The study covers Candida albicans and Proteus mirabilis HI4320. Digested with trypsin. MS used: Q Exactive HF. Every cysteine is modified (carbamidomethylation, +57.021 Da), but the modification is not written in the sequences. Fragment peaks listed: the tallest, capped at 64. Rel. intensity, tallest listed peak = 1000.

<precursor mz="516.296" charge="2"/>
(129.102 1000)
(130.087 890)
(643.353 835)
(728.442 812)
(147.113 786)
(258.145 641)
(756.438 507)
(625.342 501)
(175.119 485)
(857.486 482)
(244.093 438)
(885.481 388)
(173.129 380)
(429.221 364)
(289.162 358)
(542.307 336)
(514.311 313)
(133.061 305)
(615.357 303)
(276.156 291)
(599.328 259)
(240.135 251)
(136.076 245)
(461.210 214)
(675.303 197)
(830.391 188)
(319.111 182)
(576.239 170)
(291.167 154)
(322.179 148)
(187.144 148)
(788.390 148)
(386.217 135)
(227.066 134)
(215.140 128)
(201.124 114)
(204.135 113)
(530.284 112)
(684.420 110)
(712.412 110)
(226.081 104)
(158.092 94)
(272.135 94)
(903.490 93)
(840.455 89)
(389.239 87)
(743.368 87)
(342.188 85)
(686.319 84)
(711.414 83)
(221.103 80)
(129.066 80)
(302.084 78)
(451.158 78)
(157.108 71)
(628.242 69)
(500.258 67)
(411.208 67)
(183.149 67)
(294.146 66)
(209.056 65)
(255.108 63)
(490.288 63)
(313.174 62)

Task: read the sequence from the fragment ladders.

The precursor, m/z 516.296 with charge state 2+, has neutral mass 1030.577 Da.

We read the y series from the C-terminus, starting from water plus a proton (19.018):
y1 147.113: +128.095 = K
y2 276.156: +129.043 = E
y3 389.239: +113.083 = L/I
y4 490.288: +101.049 = T
Last y ion to MH+: 541.30 = a gap, left open

With a proton (1.007) as the starting point, the b ladder from the N-terminus reads:
b? 342.188: +341.181 = a gap, left open
b? 429.221: +87.033 = S
b? 542.307: +113.086 = L/I
b? 643.353: +101.046 = T
b? 756.438: +113.085 = L/I
b? 885.481: +129.043 = E
Gap between the last b ion and the whole peptide (MH+, less water): 128.09 = K

Result: <gap 341.181>SLTLEK, incomplete where a mass is shown. L stands for leucine or isoleucine, which have the same mass.

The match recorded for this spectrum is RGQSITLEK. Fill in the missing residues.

RGQ accounts for the 341.181 gap (calc. 341.181).
Its calculated mass is 1030.577 Da, and the precursor gives 1030.577.

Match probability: 0.99
Ion assignments:
* 129.102 = y1-H2O
* 130.087 = y1-NH3
* 147.113 = y1
* 173.129 = int(SI-CO)
* 187.144 = int(IT-CO)
* 201.124 = int(SI)
* 215.140 = int(IT)
* 258.145 = y2-H2O
* 276.156 = y2
* 313.174 = b6-H2O 2+
* 322.179 = b6 2+
* 342.188 = b3
* 389.239 = y3
* 411.208 = b4-H2O
* 429.221 = b4
* 490.288 = y4
* 514.311 = a5
* 542.307 = b5
* 615.357 = a6
* 625.342 = b6-H2O
* 643.353 = b6
* 728.442 = a7
* 756.438 = b7
* 857.486 = a8
* 885.481 = b8